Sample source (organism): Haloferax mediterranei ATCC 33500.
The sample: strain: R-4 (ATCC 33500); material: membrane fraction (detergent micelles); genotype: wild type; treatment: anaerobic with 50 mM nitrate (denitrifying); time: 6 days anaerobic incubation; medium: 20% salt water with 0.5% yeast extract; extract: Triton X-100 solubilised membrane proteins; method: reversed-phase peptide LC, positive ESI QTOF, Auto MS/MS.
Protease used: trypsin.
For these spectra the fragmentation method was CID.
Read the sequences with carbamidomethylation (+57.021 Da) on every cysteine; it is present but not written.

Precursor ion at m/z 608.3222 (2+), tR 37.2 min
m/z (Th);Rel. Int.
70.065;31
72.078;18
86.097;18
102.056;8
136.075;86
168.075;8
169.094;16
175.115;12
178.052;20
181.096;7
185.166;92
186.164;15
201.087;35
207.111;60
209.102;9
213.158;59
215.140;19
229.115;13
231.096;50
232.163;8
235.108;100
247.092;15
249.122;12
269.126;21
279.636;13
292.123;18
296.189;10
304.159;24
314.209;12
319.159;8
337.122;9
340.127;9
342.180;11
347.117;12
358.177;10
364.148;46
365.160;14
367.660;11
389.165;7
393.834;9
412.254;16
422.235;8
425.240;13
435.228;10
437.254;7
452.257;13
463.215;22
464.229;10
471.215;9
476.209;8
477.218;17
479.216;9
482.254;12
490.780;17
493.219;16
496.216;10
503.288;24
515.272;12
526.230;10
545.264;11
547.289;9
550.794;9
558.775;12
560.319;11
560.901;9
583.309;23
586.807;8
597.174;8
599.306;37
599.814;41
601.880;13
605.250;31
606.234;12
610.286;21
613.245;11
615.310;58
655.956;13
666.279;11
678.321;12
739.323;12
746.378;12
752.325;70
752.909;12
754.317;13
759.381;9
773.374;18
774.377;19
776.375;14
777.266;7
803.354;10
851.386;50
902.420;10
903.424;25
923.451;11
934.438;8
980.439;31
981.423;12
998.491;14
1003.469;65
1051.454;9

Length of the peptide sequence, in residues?
11 residues in total.

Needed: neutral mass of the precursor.
Multiplying (m/z − 1.00728) by 2 gives a neutral mass of 1214.630 Da.

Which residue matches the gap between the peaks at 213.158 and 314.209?
Delta = 101.051; match: threonine (T) (residue mass 101.048).

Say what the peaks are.
imm(P) 70.065
imm(V) 72.078
imm(L/I) 86.097
a2 185.166
b2 213.158
b3 314.209
TEGT internal 389.165
b4-H2O 425.240
b5-H2O 482.254
y10 2+ 558.775
b6-H2O 583.309
prec-H2O 2+ 599.306
prec-H2O 2+ iso1 599.814
y5 615.310
y7 773.374
y8 902.420
y9 1003.469

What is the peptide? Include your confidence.
VLTEGTPDDIR
Estimated probability: 90%

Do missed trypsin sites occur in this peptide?
No, none.

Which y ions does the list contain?
y5, y7, y8, y9 and y10.

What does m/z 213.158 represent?
At m/z 213.158: b2, corresponding to the first 2 residues (VL), charge 1+.

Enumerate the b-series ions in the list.
b2 and b3.